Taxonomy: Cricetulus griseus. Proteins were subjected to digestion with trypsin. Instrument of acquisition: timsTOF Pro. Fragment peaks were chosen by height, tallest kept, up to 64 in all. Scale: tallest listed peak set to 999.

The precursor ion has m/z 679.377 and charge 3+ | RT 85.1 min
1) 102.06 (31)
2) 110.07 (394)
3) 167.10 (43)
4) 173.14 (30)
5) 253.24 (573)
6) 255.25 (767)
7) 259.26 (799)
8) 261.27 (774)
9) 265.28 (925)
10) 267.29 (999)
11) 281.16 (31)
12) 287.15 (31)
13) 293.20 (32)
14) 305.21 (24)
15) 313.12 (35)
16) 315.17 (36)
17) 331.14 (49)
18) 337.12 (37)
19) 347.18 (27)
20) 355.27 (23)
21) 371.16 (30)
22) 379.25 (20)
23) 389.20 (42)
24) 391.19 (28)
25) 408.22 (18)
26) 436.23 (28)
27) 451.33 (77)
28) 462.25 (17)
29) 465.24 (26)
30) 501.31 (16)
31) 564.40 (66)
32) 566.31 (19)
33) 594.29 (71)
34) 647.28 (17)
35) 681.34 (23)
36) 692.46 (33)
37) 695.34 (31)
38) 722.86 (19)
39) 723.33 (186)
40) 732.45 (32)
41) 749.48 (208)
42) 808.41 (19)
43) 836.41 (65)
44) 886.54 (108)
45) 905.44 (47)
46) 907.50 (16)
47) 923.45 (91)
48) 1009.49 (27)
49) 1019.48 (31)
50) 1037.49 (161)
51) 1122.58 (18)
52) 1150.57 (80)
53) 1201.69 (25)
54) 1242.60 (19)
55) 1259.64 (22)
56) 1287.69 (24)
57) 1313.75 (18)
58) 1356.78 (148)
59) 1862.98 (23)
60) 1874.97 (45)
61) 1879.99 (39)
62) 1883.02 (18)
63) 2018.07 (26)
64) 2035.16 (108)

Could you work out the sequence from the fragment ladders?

From precursor m/z 679.377 and charge 3+, the neutral mass comes to 2035.109 Da.

For the y series, read from the C-terminus and start from water plus a proton (19.018):
y1 451.33: +432.31 = K(+304.21)
y2 564.40: +113.07 = L/I
y3 692.46: +128.06 = Q
y4 749.48: +57.02 = G
y5 886.54: +137.06 = H
MH+ minus the last y ion: 1149.58 = an unresolved gap

With a proton (1.007) as the starting point, the b ladder from the N-terminus reads:
b1 465.24: +464.23 = C(+57.02) with the terminal +304.21
b2 594.29: +129.05 = E
b3 723.33: +129.04 = E
b4 836.41: +113.08 = L/I
b5 923.45: +87.04 = S
b6 1037.49: +114.04 = N
b7 1150.57: +113.08 = L/I

The assignment is [TMTpro]-C[Carbamidomethyl]EELSNLHGQLK[TMTpro], and calculation gives its mass as 2035.102 Da. The masses do not tell L from I, so that choice is not read from the ladders.

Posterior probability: 99%
Fragment annotation: [(110.07, "imm. H"), (749.48, "y4"), (723.33, "b3"), (1037.49, "b6"), (886.54, "y5"), (923.45, "b5"), (1150.57, "b7"), (451.33, "y1"), (594.29, "b2"), (564.40, "y2"), (836.41, "b4"), (905.44, "b5-H2O"), (315.17, "LSN internal"), (692.46, "y3"), (732.45, "y4-NH3"), (1019.48, "b6-H2O"), (695.34, "a3"), (465.24, "b1"), (1122.58, "a7")]